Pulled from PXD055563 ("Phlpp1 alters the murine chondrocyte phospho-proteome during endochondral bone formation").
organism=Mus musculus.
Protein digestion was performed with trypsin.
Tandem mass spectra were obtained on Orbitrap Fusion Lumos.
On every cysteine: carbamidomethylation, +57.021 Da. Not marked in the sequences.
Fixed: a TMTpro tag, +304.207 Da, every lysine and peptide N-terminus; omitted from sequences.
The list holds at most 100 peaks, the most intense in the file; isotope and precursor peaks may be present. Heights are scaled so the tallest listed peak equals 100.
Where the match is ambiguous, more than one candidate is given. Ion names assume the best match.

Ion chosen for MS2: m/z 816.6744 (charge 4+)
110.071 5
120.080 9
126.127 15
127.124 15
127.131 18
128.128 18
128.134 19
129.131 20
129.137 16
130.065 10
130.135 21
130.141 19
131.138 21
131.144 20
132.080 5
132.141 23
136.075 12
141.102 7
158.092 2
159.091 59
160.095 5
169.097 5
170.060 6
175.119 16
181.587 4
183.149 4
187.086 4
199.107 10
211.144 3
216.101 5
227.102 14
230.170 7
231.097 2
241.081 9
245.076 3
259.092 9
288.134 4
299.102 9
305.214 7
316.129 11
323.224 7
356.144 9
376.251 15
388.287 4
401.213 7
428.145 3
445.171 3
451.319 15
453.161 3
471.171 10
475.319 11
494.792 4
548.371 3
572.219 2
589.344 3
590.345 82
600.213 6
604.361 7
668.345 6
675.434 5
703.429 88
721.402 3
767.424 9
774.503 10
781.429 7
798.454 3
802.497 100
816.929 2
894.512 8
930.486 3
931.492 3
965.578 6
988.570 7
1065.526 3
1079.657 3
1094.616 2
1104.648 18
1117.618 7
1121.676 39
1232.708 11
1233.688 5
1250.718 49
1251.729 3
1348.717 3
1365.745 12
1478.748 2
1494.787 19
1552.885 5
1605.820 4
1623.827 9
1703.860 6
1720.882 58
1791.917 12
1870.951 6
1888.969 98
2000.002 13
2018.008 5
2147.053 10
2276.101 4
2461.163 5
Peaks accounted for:
tag reporter: 126.127
tag reporter: 127.124
tag reporter: 127.131
tag reporter: 128.128
tag reporter: 128.134
tag reporter: 129.131
tag reporter: 129.137
tag reporter: 130.135
tag reporter: 130.141
tag reporter: 131.138
tag reporter: 131.144
tag reporter: 132.141
int(PA-CO): 141.102
y1-NH3: 158.092
imm. W: 159.091
imm. W isotope: 160.095
int(PA): 169.097
y1: 175.119
int(PL-CO): 183.149
int(EP-CO): 199.107
int(PL): 211.144
int(EP): 227.102
int(EE-CO): 231.097
int(EE-H2O): 241.081
int(ED): 245.076
int(EE): 259.092
int(WE-CO): 288.134
tag ion: 305.214
int(WE): 316.129
int(EEP): 356.144
b1: 376.251
y3: 401.213
int(WEE): 445.171
int(PEED): 471.171
b2: 475.319
b3: 590.345
int(PEEDE): 600.213
y5-NH3: 668.345
a4: 675.434
b4: 703.429
a5: 774.503
y6-NH3: 781.429
y6: 798.454
b5: 802.497
y7-NH3: 894.512
b6: 988.570
y18-NH3 2+: 1065.526
y9-NH3: 1104.648
b7: 1117.618
y9: 1121.676
y10-H2O: 1232.708
y10-NH3: 1233.688
y10: 1250.718
y10 isotope: 1251.729
y11-NH3: 1348.717
y11: 1365.745
y12: 1494.787
y13-H2O: 1605.820
y13: 1623.827
y14-NH3: 1703.860
y14: 1720.882
y15: 1791.917
y16-H2O: 1870.951
y16: 1888.969
y17-H2O: 2000.002
y17: 2018.008
y18: 2147.053
y19: 2276.101
Hits:
#1 AVDLVWEEEPAPEEDEPLLLQRPER: secure
Modifications: only the fixed ones | Share of listed intensity explained: 87% | Bond coverage: 19 of 24 | Organism: Mus musculus | Order not shown by the fragments: P17-L19, L20-R22, P23-E24